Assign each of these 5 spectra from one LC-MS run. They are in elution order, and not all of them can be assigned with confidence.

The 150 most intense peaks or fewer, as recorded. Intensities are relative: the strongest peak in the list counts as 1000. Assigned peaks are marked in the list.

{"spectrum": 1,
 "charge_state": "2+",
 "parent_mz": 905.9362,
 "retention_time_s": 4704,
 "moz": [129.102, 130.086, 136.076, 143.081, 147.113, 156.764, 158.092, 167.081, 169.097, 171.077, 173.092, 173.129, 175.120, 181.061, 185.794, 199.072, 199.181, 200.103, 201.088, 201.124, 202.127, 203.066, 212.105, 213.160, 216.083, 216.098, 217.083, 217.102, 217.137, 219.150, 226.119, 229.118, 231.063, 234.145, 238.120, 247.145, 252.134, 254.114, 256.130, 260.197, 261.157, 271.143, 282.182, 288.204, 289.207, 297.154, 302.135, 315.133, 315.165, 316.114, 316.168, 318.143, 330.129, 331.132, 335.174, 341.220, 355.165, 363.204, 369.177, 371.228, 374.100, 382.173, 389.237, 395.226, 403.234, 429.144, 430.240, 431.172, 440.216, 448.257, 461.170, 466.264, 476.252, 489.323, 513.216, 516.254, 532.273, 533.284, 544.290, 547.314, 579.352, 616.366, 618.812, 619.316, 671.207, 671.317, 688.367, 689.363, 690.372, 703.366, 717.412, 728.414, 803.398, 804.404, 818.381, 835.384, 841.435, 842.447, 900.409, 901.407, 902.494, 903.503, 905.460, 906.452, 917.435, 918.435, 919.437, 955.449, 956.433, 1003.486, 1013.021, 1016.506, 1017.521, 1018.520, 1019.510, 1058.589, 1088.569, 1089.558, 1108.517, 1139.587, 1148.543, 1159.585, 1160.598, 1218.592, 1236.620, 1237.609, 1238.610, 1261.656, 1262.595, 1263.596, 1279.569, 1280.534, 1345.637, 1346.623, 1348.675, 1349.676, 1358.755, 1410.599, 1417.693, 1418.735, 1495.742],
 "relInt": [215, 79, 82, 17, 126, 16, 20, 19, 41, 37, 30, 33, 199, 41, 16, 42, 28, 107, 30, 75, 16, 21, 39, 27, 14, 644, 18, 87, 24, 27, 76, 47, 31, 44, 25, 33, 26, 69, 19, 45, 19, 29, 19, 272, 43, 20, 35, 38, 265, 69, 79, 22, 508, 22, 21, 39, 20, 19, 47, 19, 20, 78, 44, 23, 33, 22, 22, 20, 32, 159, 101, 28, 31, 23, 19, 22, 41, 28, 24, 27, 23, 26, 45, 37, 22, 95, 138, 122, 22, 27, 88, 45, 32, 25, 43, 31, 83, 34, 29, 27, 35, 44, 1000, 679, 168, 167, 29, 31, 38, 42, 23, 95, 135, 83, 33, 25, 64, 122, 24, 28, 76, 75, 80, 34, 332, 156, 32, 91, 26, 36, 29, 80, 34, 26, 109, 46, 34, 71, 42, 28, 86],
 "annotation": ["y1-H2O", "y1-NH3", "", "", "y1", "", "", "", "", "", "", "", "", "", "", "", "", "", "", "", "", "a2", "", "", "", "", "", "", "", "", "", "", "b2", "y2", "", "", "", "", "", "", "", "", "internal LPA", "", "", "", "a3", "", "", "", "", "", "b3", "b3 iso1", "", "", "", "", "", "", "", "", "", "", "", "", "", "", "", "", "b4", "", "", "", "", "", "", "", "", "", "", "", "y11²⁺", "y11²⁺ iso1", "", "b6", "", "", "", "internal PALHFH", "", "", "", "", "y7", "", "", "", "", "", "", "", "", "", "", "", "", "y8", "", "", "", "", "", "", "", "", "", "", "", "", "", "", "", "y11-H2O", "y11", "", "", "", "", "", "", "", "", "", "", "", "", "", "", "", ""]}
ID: DDVMLPALHFHQGDSK selected as M+1
Posterior probability: 99%
Calculated mass: 1808.8516 Da

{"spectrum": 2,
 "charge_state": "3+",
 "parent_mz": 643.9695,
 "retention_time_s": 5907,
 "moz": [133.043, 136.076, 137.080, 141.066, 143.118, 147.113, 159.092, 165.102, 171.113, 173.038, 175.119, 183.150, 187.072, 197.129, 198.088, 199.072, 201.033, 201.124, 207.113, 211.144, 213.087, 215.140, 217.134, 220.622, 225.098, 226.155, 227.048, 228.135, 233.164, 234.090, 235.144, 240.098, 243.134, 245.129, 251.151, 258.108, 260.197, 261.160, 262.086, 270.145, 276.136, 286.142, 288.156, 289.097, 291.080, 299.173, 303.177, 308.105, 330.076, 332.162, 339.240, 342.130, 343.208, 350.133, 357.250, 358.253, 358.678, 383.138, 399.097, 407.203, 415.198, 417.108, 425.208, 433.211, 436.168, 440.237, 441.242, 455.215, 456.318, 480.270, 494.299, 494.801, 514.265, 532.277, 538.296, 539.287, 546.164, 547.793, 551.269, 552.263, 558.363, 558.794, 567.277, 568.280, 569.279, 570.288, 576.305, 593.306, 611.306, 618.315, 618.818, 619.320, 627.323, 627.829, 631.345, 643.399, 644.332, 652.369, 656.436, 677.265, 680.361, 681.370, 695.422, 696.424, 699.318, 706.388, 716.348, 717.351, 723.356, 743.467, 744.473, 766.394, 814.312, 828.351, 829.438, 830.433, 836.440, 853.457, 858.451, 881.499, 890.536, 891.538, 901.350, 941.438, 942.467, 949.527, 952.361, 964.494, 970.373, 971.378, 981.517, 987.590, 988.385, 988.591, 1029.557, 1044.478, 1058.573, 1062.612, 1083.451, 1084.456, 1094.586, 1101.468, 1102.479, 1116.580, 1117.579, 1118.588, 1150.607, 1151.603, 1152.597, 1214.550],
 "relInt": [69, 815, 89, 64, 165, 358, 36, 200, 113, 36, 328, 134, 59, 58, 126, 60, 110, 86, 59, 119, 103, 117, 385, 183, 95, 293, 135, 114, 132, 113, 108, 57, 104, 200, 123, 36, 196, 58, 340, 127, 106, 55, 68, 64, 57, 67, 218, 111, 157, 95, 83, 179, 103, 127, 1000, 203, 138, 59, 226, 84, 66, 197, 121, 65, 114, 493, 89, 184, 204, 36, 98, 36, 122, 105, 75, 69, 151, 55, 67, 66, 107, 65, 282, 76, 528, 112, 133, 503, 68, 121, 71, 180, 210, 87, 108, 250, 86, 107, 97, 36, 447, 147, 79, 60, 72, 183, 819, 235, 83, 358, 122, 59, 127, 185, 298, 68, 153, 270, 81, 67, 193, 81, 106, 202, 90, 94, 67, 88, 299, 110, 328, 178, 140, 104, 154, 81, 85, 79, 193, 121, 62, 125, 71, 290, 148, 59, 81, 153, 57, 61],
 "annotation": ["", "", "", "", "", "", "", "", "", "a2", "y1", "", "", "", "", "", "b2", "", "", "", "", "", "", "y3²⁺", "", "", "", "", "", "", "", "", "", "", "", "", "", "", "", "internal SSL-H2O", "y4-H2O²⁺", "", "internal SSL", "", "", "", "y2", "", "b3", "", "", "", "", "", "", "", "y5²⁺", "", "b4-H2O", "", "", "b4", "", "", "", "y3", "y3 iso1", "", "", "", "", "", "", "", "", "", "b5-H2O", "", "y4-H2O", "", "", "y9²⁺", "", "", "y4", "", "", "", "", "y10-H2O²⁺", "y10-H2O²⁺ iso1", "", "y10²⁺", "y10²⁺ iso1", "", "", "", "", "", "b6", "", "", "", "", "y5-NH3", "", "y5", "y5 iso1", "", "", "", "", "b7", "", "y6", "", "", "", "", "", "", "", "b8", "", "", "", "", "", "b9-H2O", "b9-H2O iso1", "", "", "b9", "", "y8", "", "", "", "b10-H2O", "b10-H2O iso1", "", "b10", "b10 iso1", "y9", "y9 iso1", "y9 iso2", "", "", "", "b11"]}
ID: C[Pyro-carbamidomethyl]GESFIHSSLLFEHQR
Posterior probability: 75%
Lower-ranked matches: something else [25%]

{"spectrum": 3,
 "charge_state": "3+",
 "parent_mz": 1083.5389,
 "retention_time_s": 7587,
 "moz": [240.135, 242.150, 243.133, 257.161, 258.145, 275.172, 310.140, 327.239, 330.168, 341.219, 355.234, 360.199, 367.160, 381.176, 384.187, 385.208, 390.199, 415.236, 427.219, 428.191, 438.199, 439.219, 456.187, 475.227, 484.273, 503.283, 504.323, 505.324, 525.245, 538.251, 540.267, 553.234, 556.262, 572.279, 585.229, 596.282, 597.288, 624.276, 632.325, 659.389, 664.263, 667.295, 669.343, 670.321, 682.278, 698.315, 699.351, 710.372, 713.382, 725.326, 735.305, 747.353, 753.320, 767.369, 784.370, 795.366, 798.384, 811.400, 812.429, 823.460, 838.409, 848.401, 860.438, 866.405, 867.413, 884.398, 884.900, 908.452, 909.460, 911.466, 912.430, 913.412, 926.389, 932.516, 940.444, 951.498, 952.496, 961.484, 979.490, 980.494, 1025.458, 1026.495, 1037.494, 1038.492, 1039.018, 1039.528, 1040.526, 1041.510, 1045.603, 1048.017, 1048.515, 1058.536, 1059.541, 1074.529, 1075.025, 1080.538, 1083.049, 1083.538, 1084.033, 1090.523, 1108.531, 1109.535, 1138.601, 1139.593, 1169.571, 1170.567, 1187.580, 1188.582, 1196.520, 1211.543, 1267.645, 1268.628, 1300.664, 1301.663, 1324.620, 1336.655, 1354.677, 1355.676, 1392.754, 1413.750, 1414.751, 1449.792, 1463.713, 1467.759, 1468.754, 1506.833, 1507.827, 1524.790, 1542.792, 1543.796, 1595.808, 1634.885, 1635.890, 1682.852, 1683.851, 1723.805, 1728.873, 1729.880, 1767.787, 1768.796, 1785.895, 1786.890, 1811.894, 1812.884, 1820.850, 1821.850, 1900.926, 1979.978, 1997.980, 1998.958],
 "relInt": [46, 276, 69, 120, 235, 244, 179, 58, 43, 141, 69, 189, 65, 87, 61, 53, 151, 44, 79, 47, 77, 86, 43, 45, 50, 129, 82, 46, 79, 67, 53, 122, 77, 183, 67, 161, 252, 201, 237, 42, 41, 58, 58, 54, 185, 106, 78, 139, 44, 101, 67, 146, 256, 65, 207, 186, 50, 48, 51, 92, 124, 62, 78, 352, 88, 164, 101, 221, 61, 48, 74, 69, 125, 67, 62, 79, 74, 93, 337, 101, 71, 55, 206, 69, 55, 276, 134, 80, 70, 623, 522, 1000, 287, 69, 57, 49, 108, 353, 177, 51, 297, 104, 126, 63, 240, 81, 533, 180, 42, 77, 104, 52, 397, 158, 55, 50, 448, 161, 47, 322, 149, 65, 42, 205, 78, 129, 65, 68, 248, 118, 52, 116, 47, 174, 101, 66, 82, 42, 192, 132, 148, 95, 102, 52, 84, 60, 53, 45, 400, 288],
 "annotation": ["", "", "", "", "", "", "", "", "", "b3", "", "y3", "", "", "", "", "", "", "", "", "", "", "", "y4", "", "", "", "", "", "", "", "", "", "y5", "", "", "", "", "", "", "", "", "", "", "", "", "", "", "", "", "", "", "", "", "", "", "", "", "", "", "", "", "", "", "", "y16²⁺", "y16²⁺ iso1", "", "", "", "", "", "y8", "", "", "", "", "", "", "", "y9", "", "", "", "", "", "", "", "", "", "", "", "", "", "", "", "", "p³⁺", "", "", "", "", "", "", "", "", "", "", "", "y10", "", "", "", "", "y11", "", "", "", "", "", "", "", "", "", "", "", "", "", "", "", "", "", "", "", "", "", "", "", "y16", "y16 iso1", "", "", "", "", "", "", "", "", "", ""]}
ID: VLQLGTLVDNLSIDPSSGDIWVGC[Carbamidomethyl]HPN[Deamidated]GQR
Posterior probability: 90%
Calculated mass: 3247.5932 Da
Mass error: +0.5 ppm

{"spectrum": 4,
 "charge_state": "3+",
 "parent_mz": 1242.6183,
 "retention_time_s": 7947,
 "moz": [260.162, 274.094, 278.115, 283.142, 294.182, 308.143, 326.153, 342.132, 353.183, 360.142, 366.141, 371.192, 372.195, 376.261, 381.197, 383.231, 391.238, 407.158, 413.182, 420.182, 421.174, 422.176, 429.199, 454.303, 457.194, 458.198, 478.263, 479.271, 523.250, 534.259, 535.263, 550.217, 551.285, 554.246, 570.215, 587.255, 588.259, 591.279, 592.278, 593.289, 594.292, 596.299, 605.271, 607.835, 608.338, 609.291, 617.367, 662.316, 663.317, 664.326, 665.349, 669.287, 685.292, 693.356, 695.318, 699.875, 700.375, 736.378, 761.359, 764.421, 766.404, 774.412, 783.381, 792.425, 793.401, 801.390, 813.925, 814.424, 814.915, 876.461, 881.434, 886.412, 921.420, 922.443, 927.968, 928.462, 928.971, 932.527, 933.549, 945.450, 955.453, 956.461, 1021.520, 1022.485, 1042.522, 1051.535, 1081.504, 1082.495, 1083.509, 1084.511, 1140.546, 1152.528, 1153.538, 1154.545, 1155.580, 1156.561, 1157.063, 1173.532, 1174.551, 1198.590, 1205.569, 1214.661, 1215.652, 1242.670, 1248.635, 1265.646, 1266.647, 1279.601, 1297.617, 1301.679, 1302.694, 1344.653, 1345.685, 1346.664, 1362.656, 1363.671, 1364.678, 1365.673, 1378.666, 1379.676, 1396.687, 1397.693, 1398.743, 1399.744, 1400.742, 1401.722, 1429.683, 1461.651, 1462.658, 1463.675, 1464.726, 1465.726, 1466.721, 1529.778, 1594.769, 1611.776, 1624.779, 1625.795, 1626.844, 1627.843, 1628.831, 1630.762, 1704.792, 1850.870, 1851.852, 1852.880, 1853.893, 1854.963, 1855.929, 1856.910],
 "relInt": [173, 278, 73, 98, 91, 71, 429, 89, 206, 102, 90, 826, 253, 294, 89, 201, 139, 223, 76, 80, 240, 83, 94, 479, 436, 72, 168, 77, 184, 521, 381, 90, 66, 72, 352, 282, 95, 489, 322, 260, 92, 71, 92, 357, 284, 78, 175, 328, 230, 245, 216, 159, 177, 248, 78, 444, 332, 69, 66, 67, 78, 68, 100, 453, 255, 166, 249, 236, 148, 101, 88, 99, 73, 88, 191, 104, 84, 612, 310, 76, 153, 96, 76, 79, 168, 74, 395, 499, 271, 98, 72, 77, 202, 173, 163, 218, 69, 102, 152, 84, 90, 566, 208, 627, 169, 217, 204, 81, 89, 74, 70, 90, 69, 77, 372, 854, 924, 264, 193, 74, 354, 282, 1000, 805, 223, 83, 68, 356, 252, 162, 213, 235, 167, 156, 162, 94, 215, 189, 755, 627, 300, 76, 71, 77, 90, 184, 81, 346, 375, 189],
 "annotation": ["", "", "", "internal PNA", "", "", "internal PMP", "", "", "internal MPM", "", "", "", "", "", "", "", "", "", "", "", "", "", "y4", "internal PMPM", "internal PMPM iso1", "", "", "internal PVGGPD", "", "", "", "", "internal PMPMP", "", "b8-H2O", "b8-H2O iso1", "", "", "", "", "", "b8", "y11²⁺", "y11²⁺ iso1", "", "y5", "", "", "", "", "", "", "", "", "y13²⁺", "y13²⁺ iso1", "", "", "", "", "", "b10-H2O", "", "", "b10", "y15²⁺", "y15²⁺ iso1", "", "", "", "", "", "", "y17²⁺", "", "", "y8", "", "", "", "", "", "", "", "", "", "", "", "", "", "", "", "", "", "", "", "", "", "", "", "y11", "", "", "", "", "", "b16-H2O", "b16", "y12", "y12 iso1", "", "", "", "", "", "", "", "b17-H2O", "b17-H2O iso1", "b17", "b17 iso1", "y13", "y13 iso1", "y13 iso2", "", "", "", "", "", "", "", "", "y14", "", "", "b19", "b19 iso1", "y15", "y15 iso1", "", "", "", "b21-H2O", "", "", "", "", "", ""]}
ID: GGGGGFTAPVGGPDGIVPMPM[Oxidation]PMPMPSPNAPFAYPLPK selected as M+3
Posterior probability: 60%
Lower-ranked matches: GGGGGFTAPVGGPDGIVPM[Oxidation]PMPMPMPSPNAPFAYPLPK selected as M+3 [20%]; GGGGGFTAPVGGPDGIVPMPMPM[Oxidation]PMPSPNAPFAYPLPK selected as M+3 [5%]

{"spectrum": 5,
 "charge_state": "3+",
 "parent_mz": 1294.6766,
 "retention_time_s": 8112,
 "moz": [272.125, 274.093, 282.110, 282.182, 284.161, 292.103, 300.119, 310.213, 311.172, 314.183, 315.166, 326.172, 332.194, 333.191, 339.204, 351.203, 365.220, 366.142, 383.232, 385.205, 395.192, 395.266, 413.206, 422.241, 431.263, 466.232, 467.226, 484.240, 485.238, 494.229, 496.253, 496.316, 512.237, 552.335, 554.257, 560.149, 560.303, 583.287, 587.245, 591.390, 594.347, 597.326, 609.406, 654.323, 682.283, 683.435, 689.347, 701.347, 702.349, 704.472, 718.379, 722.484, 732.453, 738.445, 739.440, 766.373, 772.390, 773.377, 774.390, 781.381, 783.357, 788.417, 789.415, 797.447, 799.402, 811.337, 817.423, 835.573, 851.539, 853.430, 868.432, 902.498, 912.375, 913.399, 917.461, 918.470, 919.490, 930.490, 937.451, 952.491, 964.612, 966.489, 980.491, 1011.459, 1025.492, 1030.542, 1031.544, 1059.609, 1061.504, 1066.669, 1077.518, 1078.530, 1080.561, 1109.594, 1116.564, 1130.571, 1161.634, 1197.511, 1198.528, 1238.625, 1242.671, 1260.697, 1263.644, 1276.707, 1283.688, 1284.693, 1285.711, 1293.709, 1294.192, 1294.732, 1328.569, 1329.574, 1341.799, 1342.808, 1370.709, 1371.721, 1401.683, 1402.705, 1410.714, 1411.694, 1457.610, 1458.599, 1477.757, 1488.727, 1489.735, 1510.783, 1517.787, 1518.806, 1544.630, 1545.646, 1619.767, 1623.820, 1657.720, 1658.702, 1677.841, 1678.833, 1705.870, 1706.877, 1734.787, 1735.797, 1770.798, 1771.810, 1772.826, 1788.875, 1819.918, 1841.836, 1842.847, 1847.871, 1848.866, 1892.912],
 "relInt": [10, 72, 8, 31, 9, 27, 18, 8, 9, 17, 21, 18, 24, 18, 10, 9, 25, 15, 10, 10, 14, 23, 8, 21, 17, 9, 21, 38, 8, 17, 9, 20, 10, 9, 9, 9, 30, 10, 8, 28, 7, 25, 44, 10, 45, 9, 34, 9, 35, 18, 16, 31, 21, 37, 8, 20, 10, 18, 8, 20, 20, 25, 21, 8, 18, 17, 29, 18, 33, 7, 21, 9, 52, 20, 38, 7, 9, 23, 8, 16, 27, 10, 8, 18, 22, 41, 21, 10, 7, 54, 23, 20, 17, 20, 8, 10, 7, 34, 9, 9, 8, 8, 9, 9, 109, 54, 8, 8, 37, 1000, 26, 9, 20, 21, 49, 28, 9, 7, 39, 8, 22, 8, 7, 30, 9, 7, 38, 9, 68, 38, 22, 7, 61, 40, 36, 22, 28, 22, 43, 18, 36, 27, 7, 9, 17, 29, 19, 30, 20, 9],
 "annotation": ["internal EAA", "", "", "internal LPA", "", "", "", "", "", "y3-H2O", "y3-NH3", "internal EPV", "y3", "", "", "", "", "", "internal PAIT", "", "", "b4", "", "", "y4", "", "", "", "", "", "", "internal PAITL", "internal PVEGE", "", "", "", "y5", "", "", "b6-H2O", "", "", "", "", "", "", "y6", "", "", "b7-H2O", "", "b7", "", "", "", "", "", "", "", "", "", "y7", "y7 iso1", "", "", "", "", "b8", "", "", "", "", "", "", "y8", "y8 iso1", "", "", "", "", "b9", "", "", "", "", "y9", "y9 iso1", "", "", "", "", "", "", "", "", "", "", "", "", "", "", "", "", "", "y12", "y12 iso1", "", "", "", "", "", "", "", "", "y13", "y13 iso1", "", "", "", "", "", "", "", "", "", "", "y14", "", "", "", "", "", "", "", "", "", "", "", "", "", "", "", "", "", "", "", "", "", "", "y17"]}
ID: LLPAITLLEPVEGEAAEELSQC[Carbamidomethyl]FSPGVIEVEEVQGK selected as M+1
Posterior probability: 90%
Calculated mass: 3879.9704 Da

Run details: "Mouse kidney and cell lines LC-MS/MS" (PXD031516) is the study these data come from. The sample originates from Mus musculus. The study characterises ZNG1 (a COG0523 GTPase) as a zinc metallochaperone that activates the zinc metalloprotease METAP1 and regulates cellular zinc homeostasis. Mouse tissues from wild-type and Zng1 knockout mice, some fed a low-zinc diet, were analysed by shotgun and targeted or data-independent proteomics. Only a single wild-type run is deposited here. Tissue lysed, protein reduced/alkylated, digested (Trypsin/Lys-C on S-traps or LysN in urea), MCX/C18 cleanup; nanoLC C18 on Q Exactive Plus (top10 DDA) or EvoSep One with Orbitrap Fusion (DIA, 16 m/z windows). Proteins were subjected to digestion with trypsin. The technique used to fragment the peptides was HCD.